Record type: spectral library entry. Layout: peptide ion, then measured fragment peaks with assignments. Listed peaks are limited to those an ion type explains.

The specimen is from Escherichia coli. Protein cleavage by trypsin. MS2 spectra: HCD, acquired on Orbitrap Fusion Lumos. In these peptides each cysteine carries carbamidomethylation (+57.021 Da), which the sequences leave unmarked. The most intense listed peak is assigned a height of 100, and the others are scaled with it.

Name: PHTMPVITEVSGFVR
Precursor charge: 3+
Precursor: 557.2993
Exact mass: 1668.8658
175.119,13 (y1)
197.129,9 (PV internal)
215.140,25 (IT internal)
226.119,9 (VSG-H2O internal)
231.098,11 (TE internal)
235.120,9 (b2)
244.130,15 (VSG internal)
312.156,7 (TEV-H2O internal)
314.209,10 (VIT internal)
330.167,7 (TEV internal)
388.711,15 (b7(2+))
430.230,32 (b8-H2O(2+))
439.235,16 (b8(2+))
447.740,9 (y8(2+))
467.210,16 (b4)
478.280,45 (y4)
494.751,24 (b9-H2O(2+))
503.756,19 (b9(2+))
551.294,21 (precursor-H2O(3+))
553.292,27 (b10(2+))
565.311,100 (y5)
596.807,13 (b11(2+))
663.331,34 (b6)
664.380,51 (y6)
776.416,32 (b7)
793.423,19 (y7)
859.453,9 (b8-H2O)
894.471,41 (y8)
1006.506,28 (b9)
Probability: 99%

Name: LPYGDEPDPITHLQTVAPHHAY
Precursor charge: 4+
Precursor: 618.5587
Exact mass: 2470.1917
183.150,13 (a2)
211.145,14 (b2)
213.088,34 (PD internal)
312.650,30 (y5(2+))
348.169,11 (y6(2+))
390.179,19 (y3)
433.174,10 (PYGD internal)
443.217,7 (APHH internal)
465.164,6 (YGDE internal)
527.239,11 (y4)
528.950,90 (y14(3+))
546.258,17 (b5)
562.217,16 (PYGDE internal)
562.337,6 (PITHL internal)
590.287,14 (y21(4+))
590.538,18 (y21(4+) isotope)
599.644,15 (y16(3+))
599.978,19 (y16(3+) isotope)
614.055,10 (precursor-H2O(4+))
614.306,22 (precursor-NH3(4+))
614.558,13 (precursor-NH3(4+) isotope)
624.292,65 (y5)
637.328,10 (y11(2+))
647.307,10 (a6)
657.291,7 (b6-H2O)
675.302,91 (b6)
687.853,32 (y12(2+))
695.329,42 (y6)
744.395,14 (y13(2+))
754.362,8 (y20(3+))
764.051,5 (b21(3+))
788.889,14 (b14(2+))
792.922,100 (y14(2+))
830.408,25 (b15-H2O(2+))
839.413,30 (b15(2+))
850.435,10 (y15(2+))
850.937,12 (y15(2+) isotope)
869.371,7 (b8-H2O)
879.943,8 (b16-H2O(2+))
887.382,85 (b8)
888.948,13 (b16(2+))
895.446,12 (y8)
898.962,18 (y16(2+))
924.466,6 (b17(2+))
984.436,7 (b9)
1023.505,9 (y9)
1136.589,7 (y10)
Probability: 90%
Not ruled out: PLYGDEPDPITHLQTVAPHHAY, 5%

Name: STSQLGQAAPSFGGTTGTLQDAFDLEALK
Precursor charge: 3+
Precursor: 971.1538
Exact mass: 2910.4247
331.235,10 (y3)
404.179,7 (b4)
460.278,11 (y4)
517.263,9 (b5)
688.390,12 (y6)
702.343,7 (b7)
755.370,8 (b8-H2O)
773.381,20 (b8)
826.407,16 (b9-H2O)
827.397,5 (b9-NH3)
835.458,13 (y7)
844.418,53 (b9)
868.942,7 (y17(2+))
906.496,16 (y8)
965.149,34 (precursor-H2O(3+))
1021.523,41 (y9)
1025.512,24 (y20-H2O(2+))
1028.502,11 (b11)
1034.518,100 (y20(2+))
1061.032,9 (y21-H2O(2+))
1070.037,23 (y21(2+))
1105.555,11 (y22(2+))
1132.554,13 (y10-NH3)
1149.578,43 (y10)
1175.573,9 (b12)
1189.091,10 (y24-H2O(2+))
1198.096,12 (y24(2+))
1262.665,21 (y11)
1363.713,8 (y12)
1390.662,5 (b15)
1420.736,20 (y13)
1521.782,7 (y14)
Probability: 99%